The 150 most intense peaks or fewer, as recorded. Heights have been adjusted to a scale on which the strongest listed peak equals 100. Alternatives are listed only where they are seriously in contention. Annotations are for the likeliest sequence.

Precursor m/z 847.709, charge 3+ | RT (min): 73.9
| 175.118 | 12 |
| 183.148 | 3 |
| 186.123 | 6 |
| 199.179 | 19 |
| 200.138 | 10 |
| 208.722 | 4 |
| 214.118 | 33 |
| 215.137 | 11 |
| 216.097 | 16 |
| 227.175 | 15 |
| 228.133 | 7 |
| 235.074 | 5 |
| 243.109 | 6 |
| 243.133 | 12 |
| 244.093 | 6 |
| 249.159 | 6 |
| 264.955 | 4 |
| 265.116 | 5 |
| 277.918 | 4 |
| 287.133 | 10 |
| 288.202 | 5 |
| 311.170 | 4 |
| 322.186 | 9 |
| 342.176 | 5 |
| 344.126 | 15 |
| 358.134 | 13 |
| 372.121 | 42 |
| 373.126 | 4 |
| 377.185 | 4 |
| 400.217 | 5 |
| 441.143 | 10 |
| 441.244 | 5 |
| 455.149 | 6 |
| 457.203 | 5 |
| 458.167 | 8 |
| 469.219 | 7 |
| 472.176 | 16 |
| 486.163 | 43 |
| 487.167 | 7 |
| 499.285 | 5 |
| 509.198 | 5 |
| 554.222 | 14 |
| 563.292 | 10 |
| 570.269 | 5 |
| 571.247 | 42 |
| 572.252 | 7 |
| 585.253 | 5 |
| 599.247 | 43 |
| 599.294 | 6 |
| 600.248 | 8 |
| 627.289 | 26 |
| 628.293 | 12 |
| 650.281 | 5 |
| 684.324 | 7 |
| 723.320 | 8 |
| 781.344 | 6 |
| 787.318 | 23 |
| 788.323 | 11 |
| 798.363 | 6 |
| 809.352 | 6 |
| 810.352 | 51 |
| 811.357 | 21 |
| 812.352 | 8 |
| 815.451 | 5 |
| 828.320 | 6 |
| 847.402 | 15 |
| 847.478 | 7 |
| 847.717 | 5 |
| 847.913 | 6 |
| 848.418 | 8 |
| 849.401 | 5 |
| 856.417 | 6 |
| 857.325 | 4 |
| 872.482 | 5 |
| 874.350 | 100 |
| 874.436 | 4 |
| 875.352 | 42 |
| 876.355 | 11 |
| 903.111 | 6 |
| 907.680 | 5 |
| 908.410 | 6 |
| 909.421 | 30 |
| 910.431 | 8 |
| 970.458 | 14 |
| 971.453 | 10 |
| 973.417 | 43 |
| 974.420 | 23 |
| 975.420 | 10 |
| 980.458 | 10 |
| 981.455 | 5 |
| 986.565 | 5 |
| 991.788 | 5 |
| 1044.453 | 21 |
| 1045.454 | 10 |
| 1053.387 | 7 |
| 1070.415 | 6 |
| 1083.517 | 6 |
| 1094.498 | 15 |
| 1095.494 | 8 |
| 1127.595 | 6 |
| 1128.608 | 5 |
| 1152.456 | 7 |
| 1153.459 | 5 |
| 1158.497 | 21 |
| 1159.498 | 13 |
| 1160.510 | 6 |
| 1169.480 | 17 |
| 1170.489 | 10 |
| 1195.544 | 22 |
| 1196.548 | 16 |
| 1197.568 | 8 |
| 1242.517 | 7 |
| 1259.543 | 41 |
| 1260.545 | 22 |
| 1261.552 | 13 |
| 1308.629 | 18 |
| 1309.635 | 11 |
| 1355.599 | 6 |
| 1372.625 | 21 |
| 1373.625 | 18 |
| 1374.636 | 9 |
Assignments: 175.12 is y1 +R | 322.19 is y2 +F | 469.22 is y3 +M[Oxidation] | 570.27 is y4 +T | 627.29 is y5 +G | 787.32 is y6 +C[Carbamidomethyl] | 874.35 is y7 +S | 973.42 is y8 +V | 1044.45 is y9 +A | 1158.50 is y10 +N | 1259.54 is y11 +T | 1372.63 is y12 +I | 372.12 is b3 +C[Pyro-carbamidomethyl]EV | 486.16 is b4 +N | 599.25 is b5 +I | 828.32 is b7 +ND | 1070.42 is b9 +QN | 1169.48 is b10 +V | 563.29 is y5-CH4SO | 723.32 is y6-CH4SO | 810.35 is y7-CH4SO | 857.33 is y7-NH3 | 909.42 is y8-CH4SO | 980.46 is y9-CH4SO | 1094.50 is y10-CH4SO | 1195.54 is y11-CH4SO | 1242.52 is y11-NH3 | 1308.63 is y12-CH4SO | 1355.60 is y12-NH3 | 1053.39 is b9-NH3 | 1152.46 is b10-NH3 | 344.13 is a3 | 458.17 is a4 | 571.25 is a5 | 186.12 is int. VN-CO | 200.14 is int. NI-CO | 214.12 is int. VN | 215.14 is int. IT | 216.10 is int. TN | 228.13 is int. NI | 243.11 is int. QN | 244.09 is int. DQ | 287.13 is int. TNA | 342.18 is int. NIN | 358.13 is int. NDQ | 400.22 is int. ITNA | 441.24 is int. VNIN | 457.20 is int. NIND | 472.18 is int. NDQN | 373.13 is b3 13C | 487.17 is b4 13C | 572.25 is a5 13C | 600.25 is b5 13C | 628.29 is y5 13C | 788.32 is y6 13C | 811.36 is y7-CH4SO 13C | 875.35 is y7 13C | 876.36 is y7 13C2 | 910.43 is y8-CH4SO 13C | 974.42 is y8 13C | 975.42 is y8 13C2 | 981.46 is y9-CH4SO 13C | 1045.45 is y9 13C | 1095.49 is y10-CH4SO 13C | 1153.46 is b10-NH3 13C | 1159.50 is y10 13C | 1160.51 is y10 13C2 | 1170.49 is b10 13C | 1196.55 is y11-CH4SO 13C | 1260.55 is y11 13C | 1261.55 is y11 13C2 | 1309.64 is y12-CH4SO 13C | 1373.63 is y12 13C | 1374.64 is y12 13C2
Sequence: C[Pyro-carbamidomethyl]EVNINDQNVITNAVSC[Carbamidomethyl]GTM[Oxidation]FR (0.70) or another sequence or form (0.30)
Observed mass: 2540.105 Da

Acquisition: Proteins were proteolysed with trypsin. Data were collected with HCD fragmentation on Orbitrap Fusion Lumos.